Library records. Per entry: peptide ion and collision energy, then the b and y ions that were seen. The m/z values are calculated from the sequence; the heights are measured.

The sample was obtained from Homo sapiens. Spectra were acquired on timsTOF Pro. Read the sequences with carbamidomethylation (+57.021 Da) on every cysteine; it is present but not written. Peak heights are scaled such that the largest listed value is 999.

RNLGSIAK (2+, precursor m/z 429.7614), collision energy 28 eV
218.150 903 y2+
271.151 834 b2+
384.235 851 b3+
441.257 999 b4+
475.287 817 y5+
528.289 964 b5+
641.373 565 b6+
712.410 947 b7+

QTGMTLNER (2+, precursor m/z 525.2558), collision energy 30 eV
418.204 941 y3+
531.289 743 y4+
632.307 999 b6+
632.336 465 y5+
763.377 999 y6+
820.398 685 y7+
921.446 895 y8+

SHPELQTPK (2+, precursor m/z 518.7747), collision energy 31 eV
225.098 373 b2+
244.166 190 y2+
322.151 345 b3+
345.213 285 y3+
473.272 260 y4+
564.278 190 b5+
586.356 398 y5+
692.336 299 b6+
715.398 292 y6+
793.384 183 b7+
812.451 999 y7+